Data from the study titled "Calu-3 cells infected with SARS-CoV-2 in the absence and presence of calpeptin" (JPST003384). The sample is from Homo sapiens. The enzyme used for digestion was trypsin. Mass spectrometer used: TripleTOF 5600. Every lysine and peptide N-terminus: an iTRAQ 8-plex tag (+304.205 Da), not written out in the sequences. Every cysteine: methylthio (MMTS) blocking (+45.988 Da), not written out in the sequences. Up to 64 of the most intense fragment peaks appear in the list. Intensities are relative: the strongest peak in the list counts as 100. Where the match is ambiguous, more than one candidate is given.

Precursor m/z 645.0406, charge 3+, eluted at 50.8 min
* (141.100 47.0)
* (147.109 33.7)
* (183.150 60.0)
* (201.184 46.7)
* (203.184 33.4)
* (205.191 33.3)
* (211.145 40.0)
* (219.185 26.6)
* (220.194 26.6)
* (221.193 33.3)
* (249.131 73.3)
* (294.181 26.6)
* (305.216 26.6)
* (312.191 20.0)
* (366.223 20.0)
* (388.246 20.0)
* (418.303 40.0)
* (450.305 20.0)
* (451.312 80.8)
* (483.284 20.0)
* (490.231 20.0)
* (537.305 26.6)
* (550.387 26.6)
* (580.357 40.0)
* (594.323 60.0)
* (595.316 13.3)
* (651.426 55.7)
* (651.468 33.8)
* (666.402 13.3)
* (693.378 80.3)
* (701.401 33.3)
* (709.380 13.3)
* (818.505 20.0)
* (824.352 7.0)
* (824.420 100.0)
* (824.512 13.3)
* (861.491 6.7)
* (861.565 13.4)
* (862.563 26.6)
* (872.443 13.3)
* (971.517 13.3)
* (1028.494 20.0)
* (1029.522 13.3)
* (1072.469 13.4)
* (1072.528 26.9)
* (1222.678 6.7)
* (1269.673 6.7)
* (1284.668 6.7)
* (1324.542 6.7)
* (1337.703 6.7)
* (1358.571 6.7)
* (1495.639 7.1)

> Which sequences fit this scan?
TMGVMFTPLTVK, 99%

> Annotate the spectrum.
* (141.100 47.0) [?]
* (147.109 33.7) [?]
* (183.150 60.0) [?]
* (201.184 46.7) [?]
* (203.184 33.4) [?]
* (205.191 33.3) [?]
* (211.145 40.0) [?]
* (219.185 26.6) [?]
* (220.194 26.6) [?]
* (221.193 33.3) [?]
* (249.131 73.3) [?]
* (294.181 26.6) [internal TPL-18]
* (305.216 26.6) [?]
* (312.191 20.0) [internal TPL]
* (366.223 20.0) [?]
* (388.246 20.0) [?]
* (418.303 40.0) [?]
* (450.305 20.0) [?]
* (451.312 80.8) [y1]
* (483.284 20.0) [?]
* (490.231 20.0) [?]
* (537.305 26.6) [b2]
* (550.387 26.6) [y2]
* (580.357 40.0) [?]
* (594.323 60.0) [b3]
* (595.316 13.3) [?]
* (651.426 55.7) [y3]
* (651.468 33.8) [?]
* (666.402 13.3) [?]
* (693.378 80.3) [b4]
* (701.401 33.3) [?]
* (709.380 13.3) [?]
* (818.505 20.0) [?]
* (824.352 7.0) [?]
* (824.420 100.0) [b5]
* (824.512 13.3) [?]
* (861.491 6.7) [?]
* (861.565 13.4) [y5]
* (862.563 26.6) [?]
* (872.443 13.3) [?]
* (971.517 13.3) [b6]
* (1028.494 20.0) [?]
* (1029.522 13.3) [?]
* (1072.469 13.4) [?]
* (1072.528 26.9) [b7]
* (1222.678 6.7) [?]
* (1269.673 6.7) [?]
* (1284.668 6.7) [?]
* (1324.542 6.7) [?]
* (1337.703 6.7) [?]
* (1358.571 6.7) [?]
* (1495.639 7.1) [?]

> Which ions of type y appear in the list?
y1, y2, y3 and y5.

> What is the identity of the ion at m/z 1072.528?
The peak at m/z 1072.528 belongs to b7, i.e. the first 7 residues (TMGVMFT), charge 1+.

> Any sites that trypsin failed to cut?
Missed sites: 0.